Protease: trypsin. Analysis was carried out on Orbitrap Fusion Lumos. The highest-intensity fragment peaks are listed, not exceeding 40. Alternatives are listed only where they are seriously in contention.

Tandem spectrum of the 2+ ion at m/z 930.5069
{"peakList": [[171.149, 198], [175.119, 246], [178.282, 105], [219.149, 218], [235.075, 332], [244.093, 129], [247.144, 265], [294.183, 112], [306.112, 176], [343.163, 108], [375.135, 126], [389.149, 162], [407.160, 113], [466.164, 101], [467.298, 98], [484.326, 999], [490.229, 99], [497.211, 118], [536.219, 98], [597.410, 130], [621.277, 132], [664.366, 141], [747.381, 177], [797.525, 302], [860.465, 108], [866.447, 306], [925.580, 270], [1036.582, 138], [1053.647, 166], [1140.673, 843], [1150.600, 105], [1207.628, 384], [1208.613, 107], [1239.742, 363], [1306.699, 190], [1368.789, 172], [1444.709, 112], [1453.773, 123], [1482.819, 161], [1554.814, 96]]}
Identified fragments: y4 at 484.326, y10 at 1140.673, y11 at 1239.742, y7 at 797.525, y8 at 925.580, b2 at 247.144, y1 at 175.119, a2 at 219.149, y12 at 1368.789, y9 at 1053.647, y13 at 1482.819, b5 at 621.277, y5 at 597.410, internal NE at 244.093, internal MNE at 375.135, internal NEV at 343.163, y4-NH3 at 467.298, b14-H2O at 1554.814
Suggested sequence: VFMNEVSQQSLIPVIR (confident)
Chemical formula: C83H138N22O24S | Monoisotopic mass: 1858.9975 Da | Precursor mass error: +0.9 ppm | Intensity explained: 58% | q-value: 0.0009 | Measured neutral mass: 1858.999 Da | Residues the ladder does not order: V1-F2, S10-L11, P13-I15